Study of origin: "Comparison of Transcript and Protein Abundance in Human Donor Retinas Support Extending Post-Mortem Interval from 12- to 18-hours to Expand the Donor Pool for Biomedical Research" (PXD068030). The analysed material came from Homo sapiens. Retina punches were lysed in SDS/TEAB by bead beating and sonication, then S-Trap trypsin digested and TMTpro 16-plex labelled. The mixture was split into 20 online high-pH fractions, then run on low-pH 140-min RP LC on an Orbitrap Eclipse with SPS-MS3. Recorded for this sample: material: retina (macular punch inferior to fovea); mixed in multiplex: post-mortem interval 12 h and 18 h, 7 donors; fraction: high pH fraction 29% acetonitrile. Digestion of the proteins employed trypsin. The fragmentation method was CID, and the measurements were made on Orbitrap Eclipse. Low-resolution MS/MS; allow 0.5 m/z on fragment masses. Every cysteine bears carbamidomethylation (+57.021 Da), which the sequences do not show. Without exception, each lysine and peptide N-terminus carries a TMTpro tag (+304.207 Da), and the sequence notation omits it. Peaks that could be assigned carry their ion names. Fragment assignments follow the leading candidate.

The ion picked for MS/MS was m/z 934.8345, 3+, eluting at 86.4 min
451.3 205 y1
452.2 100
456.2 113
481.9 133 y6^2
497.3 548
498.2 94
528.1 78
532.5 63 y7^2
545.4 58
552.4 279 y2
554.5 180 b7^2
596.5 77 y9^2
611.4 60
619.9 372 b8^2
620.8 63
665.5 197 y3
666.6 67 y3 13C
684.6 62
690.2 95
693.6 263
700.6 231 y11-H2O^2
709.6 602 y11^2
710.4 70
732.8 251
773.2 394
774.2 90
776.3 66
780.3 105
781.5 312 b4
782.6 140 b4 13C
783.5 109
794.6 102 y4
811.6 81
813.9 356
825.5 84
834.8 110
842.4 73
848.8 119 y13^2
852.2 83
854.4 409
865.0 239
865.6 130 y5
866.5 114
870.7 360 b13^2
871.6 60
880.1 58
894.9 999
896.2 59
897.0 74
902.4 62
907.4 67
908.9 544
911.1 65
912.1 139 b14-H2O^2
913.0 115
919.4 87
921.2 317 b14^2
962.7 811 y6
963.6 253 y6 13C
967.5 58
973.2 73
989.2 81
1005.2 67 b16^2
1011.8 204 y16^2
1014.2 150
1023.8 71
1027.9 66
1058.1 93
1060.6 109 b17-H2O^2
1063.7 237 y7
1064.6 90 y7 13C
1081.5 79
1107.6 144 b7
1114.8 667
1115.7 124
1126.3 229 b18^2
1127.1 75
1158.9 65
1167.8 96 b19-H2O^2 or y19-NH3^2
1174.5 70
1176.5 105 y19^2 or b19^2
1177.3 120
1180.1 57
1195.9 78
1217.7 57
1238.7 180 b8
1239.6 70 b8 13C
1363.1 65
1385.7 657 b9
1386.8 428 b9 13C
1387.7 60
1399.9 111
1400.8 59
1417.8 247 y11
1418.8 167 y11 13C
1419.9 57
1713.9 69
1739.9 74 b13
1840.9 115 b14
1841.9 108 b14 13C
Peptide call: FSELPTQMFPEGATPAEITK (confidence 99%)
Formula: C115[13C]14H202N24[15N]4O38S
Calculated monoisotopic mass: 2801.4807 Da
Error: +0.4 ppm
Intensity explained: 49%
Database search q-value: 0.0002
Source protein: Protein AAR2 homolog (AAR2, Q9Y312)
Location: 208-227
Taxon: Homo sapiens
Stretches of unproven order: F1-L4, P5-Q7, P10-E11, G12-A13